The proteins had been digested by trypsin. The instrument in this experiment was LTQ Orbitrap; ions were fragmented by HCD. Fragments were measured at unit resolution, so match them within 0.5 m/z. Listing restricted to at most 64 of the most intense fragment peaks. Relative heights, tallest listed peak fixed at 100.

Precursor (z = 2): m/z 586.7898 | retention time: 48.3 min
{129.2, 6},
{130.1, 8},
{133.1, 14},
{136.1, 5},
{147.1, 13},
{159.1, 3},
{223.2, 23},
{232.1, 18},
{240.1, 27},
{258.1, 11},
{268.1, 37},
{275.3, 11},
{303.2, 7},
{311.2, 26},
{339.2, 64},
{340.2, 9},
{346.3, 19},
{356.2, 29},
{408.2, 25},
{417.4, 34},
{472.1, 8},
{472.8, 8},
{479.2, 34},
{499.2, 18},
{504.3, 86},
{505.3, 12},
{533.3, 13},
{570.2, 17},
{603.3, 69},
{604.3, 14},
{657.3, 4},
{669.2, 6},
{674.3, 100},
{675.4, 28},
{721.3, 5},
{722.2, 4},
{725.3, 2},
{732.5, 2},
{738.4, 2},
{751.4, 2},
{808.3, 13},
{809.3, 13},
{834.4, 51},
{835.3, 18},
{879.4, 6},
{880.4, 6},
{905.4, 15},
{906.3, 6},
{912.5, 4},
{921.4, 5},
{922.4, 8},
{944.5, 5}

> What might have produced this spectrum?
[Gln->pyro-Glu]-QGVAC[Carbamidomethyl]AVSAAQK
ID confidence: 99%

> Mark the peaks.
129.2 [y(1)-H2O], 130.1 [y(1)-NH3], 147.1 [y(1)], 240.1 [a(3)], 258.1 [y(2)-NH3], 268.1 [b(3)], 275.3 [y(2)], 311.2 [a(4)], 339.2 [b(4)], 346.3 [y(3)], 417.4 [y(4) or y(8)²⁺], 499.2 [b(5)], 504.3 [y(5)], 505.3 [y(5) M+1], 570.2 [b(6)], 603.3 [y(6)], 604.3 [y(6) M+1], 657.3 [y(7)-NH3], 669.2 [b(7)], 674.3 [y(7)], 675.4 [y(7) M+1], 738.4 [b(8)-H2O], 834.4 [y(8)], 835.3 [y(8) M+1], 880.4 [b(10)-H2O], 905.4 [y(9)], 906.3 [y(9) M+1]

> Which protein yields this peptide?
Large ribosomal subunit protein uL6 (rpl9, Q6DRM3), residues 130 to 141.